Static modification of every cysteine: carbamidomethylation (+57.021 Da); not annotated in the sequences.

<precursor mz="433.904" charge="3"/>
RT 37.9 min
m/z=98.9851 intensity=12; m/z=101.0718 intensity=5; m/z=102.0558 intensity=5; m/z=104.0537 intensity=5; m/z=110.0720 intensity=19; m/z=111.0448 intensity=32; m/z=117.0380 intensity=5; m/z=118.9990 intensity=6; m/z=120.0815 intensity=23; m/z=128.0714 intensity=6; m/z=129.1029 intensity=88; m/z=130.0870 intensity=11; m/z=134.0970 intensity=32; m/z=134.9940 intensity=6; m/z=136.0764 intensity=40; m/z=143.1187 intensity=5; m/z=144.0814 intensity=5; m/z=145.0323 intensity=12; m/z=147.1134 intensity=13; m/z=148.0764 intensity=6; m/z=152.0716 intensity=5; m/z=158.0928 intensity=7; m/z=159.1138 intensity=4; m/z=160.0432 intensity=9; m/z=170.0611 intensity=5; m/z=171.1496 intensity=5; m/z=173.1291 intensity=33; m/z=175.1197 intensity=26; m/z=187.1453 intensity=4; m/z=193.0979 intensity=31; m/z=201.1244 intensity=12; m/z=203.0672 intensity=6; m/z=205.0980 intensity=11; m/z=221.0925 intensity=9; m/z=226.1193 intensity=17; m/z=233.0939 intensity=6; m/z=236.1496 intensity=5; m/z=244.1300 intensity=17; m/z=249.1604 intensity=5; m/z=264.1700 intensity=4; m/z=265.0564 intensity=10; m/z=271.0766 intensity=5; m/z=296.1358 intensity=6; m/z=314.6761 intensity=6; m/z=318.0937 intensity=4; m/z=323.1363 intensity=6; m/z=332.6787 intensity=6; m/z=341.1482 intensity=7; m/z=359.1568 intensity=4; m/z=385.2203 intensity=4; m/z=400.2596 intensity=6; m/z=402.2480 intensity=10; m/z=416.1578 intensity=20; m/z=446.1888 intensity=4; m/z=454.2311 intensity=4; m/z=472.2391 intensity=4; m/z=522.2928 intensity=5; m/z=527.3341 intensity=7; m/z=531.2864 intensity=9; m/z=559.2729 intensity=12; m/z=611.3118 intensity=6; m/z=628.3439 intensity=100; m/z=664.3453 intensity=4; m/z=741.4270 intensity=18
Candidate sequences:
  LSDDKIPENLR (99%)
Calculated monoisotopic mass: 1298.6830 Da
Matched intensity: 34%
Bonds covered: 6 of 10
Observed mass: 1298.690 Da
Interpreted peaks: {"y5+": 628.3439, "a2+": 173.1291, "y1+": 175.1197, "y6+": 741.4270, "b5+": 559.2729, "b2+": 201.1244, "y3+": 402.2480, "y4+": 531.2864, "PEN internal": 341.1482, "y1-NH3+": 158.0928, "PEN-H2O internal": 323.1363, "y5-NH3+": 611.3118, "y5++": 314.6761, "imm E": 102.0558, "DDK internal": 359.1568, "SDDK internal": 446.1888, "DDKI internal": 472.2391, "IPEN internal": 454.2311, "y3-NH3+": 385.2203, "SDD internal": 318.0937}

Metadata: Species in the dataset: Candidatus Kuenenia stuttgartensis and Candidatus Brocadia sapporoensis. Recorded for this sample: material: enrichment culture biomass. Protease used: trypsin. Instrument used: Q Exactive. Fragmentation used: HCD.